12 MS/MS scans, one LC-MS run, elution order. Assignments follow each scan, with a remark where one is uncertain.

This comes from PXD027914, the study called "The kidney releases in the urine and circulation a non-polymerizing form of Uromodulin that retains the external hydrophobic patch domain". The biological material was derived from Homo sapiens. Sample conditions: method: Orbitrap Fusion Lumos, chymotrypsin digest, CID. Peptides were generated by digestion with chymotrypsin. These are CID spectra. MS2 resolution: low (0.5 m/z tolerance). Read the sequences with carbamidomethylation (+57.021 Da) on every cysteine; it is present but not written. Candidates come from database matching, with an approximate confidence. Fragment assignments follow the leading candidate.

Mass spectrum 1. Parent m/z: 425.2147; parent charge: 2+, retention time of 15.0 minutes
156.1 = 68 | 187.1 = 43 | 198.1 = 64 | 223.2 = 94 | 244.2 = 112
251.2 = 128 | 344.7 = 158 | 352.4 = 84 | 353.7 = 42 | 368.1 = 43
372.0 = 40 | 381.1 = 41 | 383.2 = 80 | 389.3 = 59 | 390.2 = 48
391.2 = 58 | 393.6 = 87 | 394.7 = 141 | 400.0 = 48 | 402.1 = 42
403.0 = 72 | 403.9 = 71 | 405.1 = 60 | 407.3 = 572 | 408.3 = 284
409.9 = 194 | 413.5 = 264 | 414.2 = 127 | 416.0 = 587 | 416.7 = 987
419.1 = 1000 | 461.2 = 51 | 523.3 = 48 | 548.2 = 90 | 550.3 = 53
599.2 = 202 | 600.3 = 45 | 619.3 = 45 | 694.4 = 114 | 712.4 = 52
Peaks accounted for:
y_1 156.1
y_3 383.2
y_5 599.2
y_6 712.4
b_2 251.2
b_3 352.4
b_6 694.4
a_2 223.2
precursor-H2O++ 416.0
y_5 M+1 600.3
Candidate peptides: {"HITDQVH": 0.50, "HLLNSEH": 0.15, "something unlisted": 0.35}
Another sequence also explains some of the peaks.

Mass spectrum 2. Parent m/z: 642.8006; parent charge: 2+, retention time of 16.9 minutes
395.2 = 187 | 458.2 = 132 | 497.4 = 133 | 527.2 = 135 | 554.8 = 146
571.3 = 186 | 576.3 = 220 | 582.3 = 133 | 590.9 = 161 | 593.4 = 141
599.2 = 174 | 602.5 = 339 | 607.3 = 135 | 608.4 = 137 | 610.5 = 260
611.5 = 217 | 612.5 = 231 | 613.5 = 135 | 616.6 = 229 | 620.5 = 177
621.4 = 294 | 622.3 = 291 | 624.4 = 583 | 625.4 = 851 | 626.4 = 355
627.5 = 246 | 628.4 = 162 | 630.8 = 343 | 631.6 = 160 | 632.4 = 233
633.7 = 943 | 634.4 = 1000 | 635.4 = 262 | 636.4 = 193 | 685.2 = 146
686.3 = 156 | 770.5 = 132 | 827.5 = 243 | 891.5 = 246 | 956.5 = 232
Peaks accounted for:
y_6 576.3
y_8 770.5
y_9 827.5
y_10 956.5
b_4 458.2
precursor-H2O++ 633.7
Candidate peptides: {"RGDEGPPGSEGAR": 0.80, "something unlisted": 0.20}

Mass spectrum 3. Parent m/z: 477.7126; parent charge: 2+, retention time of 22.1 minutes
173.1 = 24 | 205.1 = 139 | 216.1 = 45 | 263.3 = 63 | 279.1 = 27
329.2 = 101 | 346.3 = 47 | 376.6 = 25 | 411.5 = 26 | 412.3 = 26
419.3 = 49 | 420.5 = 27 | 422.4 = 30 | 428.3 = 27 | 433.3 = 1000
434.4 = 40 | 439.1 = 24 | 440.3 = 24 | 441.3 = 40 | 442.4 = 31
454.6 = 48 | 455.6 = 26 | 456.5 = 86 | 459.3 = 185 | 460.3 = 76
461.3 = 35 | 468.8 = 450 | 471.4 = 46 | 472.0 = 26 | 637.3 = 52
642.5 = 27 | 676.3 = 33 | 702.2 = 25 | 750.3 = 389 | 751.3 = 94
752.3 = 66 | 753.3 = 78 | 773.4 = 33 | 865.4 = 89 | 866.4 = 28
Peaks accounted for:
y_2 205.1
y_4 433.3
y_6 676.3
b_2 279.1
b_5 637.3
b_6 750.3
b_7 865.4
y_7-H2O 773.4
precursor-H2O++ 468.8
y_4 M+1 434.4
b_6 M+1 751.3
b_7 M+1 866.4
Candidate peptides: {"YDRSDIDA": 0.99}
Precursor error: +1.7 ppm
Intensity explained: 64%
Bond coverage: 5 of 7
Peptide ends: one end was not made by the enzyme

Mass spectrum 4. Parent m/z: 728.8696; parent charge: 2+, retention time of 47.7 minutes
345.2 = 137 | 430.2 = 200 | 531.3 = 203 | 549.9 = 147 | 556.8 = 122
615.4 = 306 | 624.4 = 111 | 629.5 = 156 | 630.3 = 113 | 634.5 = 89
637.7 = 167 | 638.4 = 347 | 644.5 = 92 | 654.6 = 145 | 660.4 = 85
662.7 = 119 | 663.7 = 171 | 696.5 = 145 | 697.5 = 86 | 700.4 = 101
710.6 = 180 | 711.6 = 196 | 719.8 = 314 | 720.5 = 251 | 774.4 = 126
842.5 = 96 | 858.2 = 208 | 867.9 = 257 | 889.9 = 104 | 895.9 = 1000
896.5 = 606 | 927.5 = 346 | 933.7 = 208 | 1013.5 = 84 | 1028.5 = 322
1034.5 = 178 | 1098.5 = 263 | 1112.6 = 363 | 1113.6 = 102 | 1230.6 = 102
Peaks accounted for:
y_2 345.2
y_10 1230.6
b_9 1013.5
b_10 1112.6
b_10++ 556.8
b_11++ 638.4
y_9-NH3 1098.5
precursor-H2O++ 719.8
b_10 M+1 1113.6
Candidate peptides: {"ILN(+0.98)KTGQEQVYY": 0.45, "ILNKTGQEQ(+0.98)VYY": 0.15, "ILNKTGQ(+0.98)EQVYY": 0.10, "something unlisted": 0.30}
The site of the modification is ambiguous.

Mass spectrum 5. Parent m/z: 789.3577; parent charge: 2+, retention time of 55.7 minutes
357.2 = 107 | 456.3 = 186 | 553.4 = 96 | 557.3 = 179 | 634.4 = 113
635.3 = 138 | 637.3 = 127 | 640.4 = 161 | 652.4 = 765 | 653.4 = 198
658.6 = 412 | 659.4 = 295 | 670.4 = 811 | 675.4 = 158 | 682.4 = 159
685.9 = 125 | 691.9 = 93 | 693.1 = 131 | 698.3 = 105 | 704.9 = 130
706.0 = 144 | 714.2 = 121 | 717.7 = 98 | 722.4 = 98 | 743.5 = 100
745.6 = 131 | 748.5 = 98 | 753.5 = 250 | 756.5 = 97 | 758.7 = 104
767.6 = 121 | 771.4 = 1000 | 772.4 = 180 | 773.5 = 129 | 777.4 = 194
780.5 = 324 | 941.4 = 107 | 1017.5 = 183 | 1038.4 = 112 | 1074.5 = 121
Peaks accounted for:
y_6 637.3
y_9 1017.5
y_10 1074.5
y_12++ 682.4
b_6 658.6
b_8 941.4
b_6-H2O 640.4
precursor-H2O++ 780.5
Candidate peptides: {"TLECGPPWGHPEPT": 0.75, "something unlisted": 0.25}

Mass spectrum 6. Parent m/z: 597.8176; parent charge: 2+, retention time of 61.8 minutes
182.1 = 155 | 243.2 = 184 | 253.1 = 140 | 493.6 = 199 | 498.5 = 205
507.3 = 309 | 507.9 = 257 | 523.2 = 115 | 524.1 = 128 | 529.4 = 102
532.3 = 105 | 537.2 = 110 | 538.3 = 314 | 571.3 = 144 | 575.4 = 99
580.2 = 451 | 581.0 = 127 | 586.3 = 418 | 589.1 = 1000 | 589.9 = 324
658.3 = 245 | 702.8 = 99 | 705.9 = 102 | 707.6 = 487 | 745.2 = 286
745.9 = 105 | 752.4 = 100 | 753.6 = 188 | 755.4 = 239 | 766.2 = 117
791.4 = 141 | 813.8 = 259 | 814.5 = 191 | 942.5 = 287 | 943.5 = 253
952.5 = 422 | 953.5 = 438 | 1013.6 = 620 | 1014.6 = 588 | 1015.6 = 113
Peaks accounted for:
y_1 182.1
y_2 253.1
y_6 752.4
y_8 952.5
b_2 243.2
b_5 571.3
b_8 942.5
b_9 1013.6
b_9++ 507.3
y_9-H2O++ 532.3
precursor-H2O++ 589.1
Candidate peptides: {"IESLKEELAY": 0.99}
Precursor error: +2.2 ppm
Intensity explained: 34%
Bond coverage: 5 of 9
Peptide ends: one end was not made by the enzyme

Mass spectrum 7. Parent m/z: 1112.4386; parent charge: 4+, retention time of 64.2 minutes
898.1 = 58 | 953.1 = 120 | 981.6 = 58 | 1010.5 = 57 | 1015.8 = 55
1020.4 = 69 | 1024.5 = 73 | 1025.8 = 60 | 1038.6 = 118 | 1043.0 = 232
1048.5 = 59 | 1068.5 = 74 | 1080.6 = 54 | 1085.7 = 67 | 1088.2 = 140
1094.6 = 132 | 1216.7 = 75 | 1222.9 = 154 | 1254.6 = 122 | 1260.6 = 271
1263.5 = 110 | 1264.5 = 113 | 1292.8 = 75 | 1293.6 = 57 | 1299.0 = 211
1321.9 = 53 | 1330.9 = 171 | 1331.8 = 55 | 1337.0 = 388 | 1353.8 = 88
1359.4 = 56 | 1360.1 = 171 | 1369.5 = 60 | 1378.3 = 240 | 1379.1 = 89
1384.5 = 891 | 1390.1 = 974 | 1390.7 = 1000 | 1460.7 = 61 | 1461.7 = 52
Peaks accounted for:
b_16++ 898.1
b_22++ 1264.5
b_33+++ 1260.6
b_36+++ 1390.1
Candidate peptides: {"EHNPDQLDSDSDRIGDTCDN(+0.98)NQDIDEDGHQNNLDNCPY with an M+1 precursor": 0.40, "EHNPDQLDSDSDRIGDTCDNNQDIDEDGHQ(+0.98)NNLDNCPY with an M+1 precursor": 0.05, "something unlisted": 0.55}

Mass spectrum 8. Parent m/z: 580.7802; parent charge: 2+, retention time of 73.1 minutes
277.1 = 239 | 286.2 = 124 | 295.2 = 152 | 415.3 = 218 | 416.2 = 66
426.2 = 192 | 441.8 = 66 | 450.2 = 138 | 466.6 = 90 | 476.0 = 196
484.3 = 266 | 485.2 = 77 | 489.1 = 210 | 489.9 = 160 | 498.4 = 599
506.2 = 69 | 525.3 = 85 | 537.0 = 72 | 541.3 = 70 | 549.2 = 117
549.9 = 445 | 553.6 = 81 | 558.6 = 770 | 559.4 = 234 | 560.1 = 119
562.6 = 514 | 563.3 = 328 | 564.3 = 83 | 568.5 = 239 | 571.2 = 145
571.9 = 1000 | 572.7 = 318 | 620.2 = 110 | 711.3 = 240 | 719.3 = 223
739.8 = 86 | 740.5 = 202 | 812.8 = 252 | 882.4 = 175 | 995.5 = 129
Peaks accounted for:
y_5 450.2
y_6 563.3
y_7 620.2
b_5 541.3
b_7 711.3
b_10 882.4
b_10++ 441.8
b_11 995.5
b_11++ 498.4
a_3 295.2
precursor-H2O++ 571.9
y_6 M+1 564.3
Candidate peptides: {"NAHSMGIGGGLF": 0.90}
Precursor error: +1.2 ppm
Intensity explained: 35%
Bond coverage: 5 of 11
Peptide ends: one end was not made by the enzyme

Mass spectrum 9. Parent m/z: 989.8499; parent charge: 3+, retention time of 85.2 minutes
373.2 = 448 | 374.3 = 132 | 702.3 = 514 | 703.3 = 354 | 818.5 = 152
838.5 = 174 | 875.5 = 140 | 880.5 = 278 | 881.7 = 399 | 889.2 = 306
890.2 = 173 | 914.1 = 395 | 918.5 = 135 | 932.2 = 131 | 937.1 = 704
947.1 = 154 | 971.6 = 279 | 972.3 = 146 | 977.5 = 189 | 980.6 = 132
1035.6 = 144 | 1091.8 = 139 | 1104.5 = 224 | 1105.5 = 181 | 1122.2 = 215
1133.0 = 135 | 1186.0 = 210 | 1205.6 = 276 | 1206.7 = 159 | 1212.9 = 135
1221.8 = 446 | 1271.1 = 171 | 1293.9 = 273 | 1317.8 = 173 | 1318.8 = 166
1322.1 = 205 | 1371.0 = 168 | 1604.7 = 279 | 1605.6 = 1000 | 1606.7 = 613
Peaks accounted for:
y_6 702.3
y_10 1104.5
y_11 1205.6
y_17++ 881.7
y_23++ 1186.0
y_25++ 1271.1
y_27+++ 914.1
b_8 838.5
b_13 1317.8
b_23++ 1133.0
y_8 or b_9-NH3 918.5
y_10 M+1 1105.5
y_11 M+1 1206.7
b_13 M+1 1318.8
Candidate peptides: {"IIAQVAKNPVGLIGAEN(+0.98)ATGETDPSHSKF with an M+2 precursor": 0.65, "IIAQVAKN(+0.98)PVGLIGAENATGETDPSHSKF with an M+2 precursor": 0.20, "something unlisted": 0.15}

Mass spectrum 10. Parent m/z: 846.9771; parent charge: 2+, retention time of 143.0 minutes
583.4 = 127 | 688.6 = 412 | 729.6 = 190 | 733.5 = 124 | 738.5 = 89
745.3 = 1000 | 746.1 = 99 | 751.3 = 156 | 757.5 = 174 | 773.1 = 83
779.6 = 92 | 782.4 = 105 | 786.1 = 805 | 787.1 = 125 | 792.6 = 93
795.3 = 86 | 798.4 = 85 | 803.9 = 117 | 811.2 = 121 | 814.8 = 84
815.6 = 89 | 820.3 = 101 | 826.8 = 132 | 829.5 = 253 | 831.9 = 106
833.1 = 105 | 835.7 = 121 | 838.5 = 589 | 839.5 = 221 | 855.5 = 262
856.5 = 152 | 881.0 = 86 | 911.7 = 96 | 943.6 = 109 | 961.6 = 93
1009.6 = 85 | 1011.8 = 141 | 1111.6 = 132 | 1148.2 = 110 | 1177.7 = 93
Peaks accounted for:
y_9 855.5
b_15++ 688.6
b_16++ 745.3
y_9 M+1 856.5
Candidate peptides: {"DIRVTGPVPGALGAALW": 0.30, "something unlisted": 0.70}

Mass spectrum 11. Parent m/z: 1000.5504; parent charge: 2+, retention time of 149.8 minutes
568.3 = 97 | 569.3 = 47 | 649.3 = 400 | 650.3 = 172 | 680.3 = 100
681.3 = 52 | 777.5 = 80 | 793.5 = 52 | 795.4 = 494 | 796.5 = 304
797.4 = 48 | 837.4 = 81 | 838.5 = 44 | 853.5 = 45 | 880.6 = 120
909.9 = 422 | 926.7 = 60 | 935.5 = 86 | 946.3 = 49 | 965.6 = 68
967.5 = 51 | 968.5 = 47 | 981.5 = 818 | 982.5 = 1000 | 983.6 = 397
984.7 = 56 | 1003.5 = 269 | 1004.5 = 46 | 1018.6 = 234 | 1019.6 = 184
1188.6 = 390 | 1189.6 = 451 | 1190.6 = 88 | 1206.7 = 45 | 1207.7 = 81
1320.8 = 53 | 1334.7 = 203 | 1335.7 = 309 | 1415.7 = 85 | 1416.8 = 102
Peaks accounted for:
y_5 680.3
y_6 793.5
y_9 1018.6
b_9 982.5
b_12 1207.7
b_13 1320.8
b_9-NH3 965.6
b_12-H2O 1189.6
y_5 M+1 681.3
b_9 M+1 983.6
y_9 M+1 1019.6
Candidate peptides: {"ILN(+0.98)LTQANIPGAIPHWQL": 0.20, "ILNLTQAN(+0.98)IPGAIPHWQL": 0.15, "something unlisted": 0.65}
The site of the modification is ambiguous.

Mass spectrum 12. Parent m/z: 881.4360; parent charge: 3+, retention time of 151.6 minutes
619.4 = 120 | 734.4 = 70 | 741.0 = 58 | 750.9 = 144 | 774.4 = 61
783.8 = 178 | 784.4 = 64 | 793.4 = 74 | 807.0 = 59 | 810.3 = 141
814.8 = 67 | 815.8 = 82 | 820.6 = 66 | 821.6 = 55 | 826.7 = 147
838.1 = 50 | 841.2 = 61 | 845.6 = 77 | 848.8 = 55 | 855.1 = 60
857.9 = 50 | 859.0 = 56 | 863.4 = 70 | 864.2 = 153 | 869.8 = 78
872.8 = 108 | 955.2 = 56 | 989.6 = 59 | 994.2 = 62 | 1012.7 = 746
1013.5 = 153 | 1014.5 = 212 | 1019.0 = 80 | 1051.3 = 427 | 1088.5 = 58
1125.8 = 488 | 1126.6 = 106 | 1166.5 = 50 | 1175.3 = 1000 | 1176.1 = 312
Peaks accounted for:
y_6 784.4
b_8 989.6
b_10 1175.3
b_13++ 750.9
b_10 M+1 1176.1
Candidate peptides: {"DEKDPRTFEGIDPKKTTMRDVY with an M+1 precursor": 0.70, "something unlisted": 0.30}